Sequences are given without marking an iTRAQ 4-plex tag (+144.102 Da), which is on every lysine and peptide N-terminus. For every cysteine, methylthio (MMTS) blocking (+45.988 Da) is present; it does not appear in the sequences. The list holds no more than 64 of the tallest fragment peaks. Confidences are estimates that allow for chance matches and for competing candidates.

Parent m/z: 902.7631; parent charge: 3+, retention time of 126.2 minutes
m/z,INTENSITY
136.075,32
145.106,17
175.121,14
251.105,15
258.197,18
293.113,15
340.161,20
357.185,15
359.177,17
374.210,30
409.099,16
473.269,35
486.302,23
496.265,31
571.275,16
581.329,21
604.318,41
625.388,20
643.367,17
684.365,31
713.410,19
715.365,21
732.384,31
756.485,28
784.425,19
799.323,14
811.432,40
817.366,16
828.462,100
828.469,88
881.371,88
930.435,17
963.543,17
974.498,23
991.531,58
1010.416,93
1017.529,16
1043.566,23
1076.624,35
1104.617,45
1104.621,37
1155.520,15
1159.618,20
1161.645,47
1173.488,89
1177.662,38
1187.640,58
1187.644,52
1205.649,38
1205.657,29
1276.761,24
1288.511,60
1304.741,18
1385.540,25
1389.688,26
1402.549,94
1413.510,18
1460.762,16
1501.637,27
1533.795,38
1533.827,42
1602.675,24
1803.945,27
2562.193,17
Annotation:
175.12 → y1 +R
374.21 → y3 +QA
604.32 → y5 +MV
732.38 → y6 +Q
881.37 → y7 +C
1010.42 → y8 +E
1173.49 → y9 +Y
1288.51 → y10 +D
1402.55 → y11 +N
1501.64 → y12 +V
1602.68 → y13 +T
258.20 → b1 +L
486.30 → b3 +ID
828.47 → b6 +RAD
991.53 → b7 +Y
496.27 → b7++
1104.62 → b8 +L
1205.66 → b9 +T
1304.74 → b10 +V
1533.80 → b12 +ND
357.19 → y3-NH3
715.37 → y6-NH3
1385.54 → y11-NH3
625.39 → b4-NH3
811.43 → b6-NH3
974.50 → b7-NH3
1187.64 → b9-H2O
963.54 → a7
1076.62 → a8
1177.66 → a9
293.11 → int YE
359.18 → int QMV
136.08 → Imm-Y
Proposed peptide: LIDRADYLTVNDYECQMVQAR
Estimated confidence: near certain, 99%
PTMs: only the fixed ones | Error: -2.2 ppm | Cleavages seen: 15 of 20 | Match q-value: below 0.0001 | Measured neutral mass: 2705.267 Da

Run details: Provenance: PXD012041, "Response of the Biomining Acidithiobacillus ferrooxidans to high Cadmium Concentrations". Species: Acidithiobacillus ferrooxidans ATCC 53993. The sample: strain: ATCC 53993; material: cells; itraq mix: control (114), adapted to 100 mM CdSO4 (115), 60 min shock in 75 mM CdSO4 (116). Proteins were digested with trypsin. MS instrument: TripleTOF 5600.